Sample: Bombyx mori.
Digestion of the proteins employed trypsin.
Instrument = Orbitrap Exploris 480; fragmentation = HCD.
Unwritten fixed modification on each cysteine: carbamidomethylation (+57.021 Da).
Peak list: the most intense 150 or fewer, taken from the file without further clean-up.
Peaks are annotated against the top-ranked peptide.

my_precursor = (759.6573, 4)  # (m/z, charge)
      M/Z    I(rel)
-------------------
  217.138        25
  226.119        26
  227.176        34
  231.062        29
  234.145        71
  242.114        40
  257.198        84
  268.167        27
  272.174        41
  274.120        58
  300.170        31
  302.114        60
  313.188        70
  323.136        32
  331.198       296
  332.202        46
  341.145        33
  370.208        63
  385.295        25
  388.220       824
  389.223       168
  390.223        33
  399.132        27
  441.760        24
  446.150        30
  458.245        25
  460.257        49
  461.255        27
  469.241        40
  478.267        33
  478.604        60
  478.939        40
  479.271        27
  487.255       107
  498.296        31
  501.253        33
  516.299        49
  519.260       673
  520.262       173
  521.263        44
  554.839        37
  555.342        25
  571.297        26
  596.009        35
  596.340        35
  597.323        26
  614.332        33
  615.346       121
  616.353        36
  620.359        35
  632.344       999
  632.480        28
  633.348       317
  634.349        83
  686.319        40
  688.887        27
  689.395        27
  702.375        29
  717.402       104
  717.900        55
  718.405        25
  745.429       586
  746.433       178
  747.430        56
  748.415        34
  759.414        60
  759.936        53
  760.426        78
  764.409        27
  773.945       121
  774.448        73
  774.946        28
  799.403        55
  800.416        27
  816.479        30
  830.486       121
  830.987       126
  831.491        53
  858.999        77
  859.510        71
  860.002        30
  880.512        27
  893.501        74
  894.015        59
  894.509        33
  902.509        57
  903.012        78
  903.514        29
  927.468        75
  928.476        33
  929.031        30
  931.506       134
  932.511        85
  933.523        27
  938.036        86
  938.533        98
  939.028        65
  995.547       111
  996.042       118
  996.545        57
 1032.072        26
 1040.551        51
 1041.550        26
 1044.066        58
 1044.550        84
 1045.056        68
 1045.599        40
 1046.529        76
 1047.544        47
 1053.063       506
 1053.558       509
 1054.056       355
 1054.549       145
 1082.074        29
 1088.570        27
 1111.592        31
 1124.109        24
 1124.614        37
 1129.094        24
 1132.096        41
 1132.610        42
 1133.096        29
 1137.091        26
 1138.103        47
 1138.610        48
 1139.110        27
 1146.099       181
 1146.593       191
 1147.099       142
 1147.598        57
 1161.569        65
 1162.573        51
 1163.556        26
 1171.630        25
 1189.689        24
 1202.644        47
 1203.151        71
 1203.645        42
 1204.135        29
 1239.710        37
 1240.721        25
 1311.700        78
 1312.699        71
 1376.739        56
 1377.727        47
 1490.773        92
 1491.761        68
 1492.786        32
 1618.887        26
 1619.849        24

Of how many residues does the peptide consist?
28 residues.

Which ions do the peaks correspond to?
[(227.176, "internal LL"), (231.062, "b2"), (234.145, "y2"), (242.114, "internal GPS"), (257.198, "internal KK"), (268.167, "internal PVA"), (272.174, "internal WL-CO"), (274.120, "internal DW-CO"), (300.170, "internal WL"), (302.114, "internal DW"), (313.188, "y3-H2O"), (331.198, "y3"), (332.202, "y3 M+1"), (341.145, "b3-H2O"), (370.208, "y4-H2O"), (385.295, "internal KKK"), (388.220, "y4"), (389.223, "y4 M+1"), (390.223, "y4 M+2"), (441.760, "b8++"), (469.241, "b4-H2O"), (478.604, "b13+++"), (478.939, "b13+++ M+1"), (479.271, "b13+++ M+2"), (487.255, "b4"), (498.296, "b9++"), (501.253, "y5-H2O"), (516.299, "b14+++"), (519.260, "y5"), (520.262, "y5 M+1"), (521.263, "y5 M+2"), (554.839, "b10++"), (555.342, "b10++ M+1"), (614.332, "y6-H2O"), (615.346, "b5"), (616.353, "b5 M+1"), (620.359, "b11++"), (632.344, "y6"), (633.348, "y6 M+1"), (634.349, "y6 M+2"), (688.887, "b12++"), (689.395, "b12++ M+1"), (702.375, "b20+++"), (717.402, "b13++"), (717.900, "b13++ M+1"), (718.405, "b13++ M+2"), (745.429, "y7"), (746.433, "y7 M+1"), (747.430, "y7 M+2"), (764.409, "b21+++"), (773.945, "b14++"), (774.448, "b14++ M+1"), (774.946, "b14++ M+2"), (830.486, "b15++"), (830.987, "b15++ M+1"), (831.491, "b15++ M+2"), (858.999, "b16++"), (893.501, "b17-H2O++"), (902.509, "b17++"), (903.012, "b17++ M+1"), (903.514, "b17++ M+2"), (929.031, "b18-H2O++"), (931.506, "y8"), (932.511, "y8 M+1"), (933.523, "y8 M+2"), (938.036, "b18++"), (938.533, "b18++ M+1"), (939.028, "b18++ M+2"), (995.547, "b19++"), (996.042, "b19++ M+1"), (996.545, "b19++ M+2"), (1044.066, "b20-H2O++"), (1044.550, "b20-NH3++"), (1045.056, "b20-NH3++ M+1"), (1046.529, "y9"), (1053.063, "b20++"), (1053.558, "b20++ M+1"), (1054.056, "b20++ M+2"), (1054.549, "b20++ M+3"), (1137.091, "b21-H2O++"), (1146.099, "b21++"), (1146.593, "b21++ M+1"), (1147.099, "b21++ M+2"), (1147.598, "b21++ M+3"), (1161.569, "y10"), (1162.573, "y10 M+1"), (1202.644, "b22++"), (1203.151, "b22++ M+1"), (1203.645, "b22++ M+2"), (1239.710, "b11"), (1240.721, "b11 M+1")]

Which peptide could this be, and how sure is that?
#1 DDKKKPVALLMHGLLGSADDWLLMGPSK | confident

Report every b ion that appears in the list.
b2, b4, b5, b8, b9, b10, b11, b12, b13, b14, b15, b16, b17, b18, b19, b20, b21 and b22.

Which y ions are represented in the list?
y2, y3, y4, y5, y6, y7, y8, y9 and y10.

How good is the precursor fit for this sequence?
The error is +0.6 ppm, given a calculated m/z of 759.6569.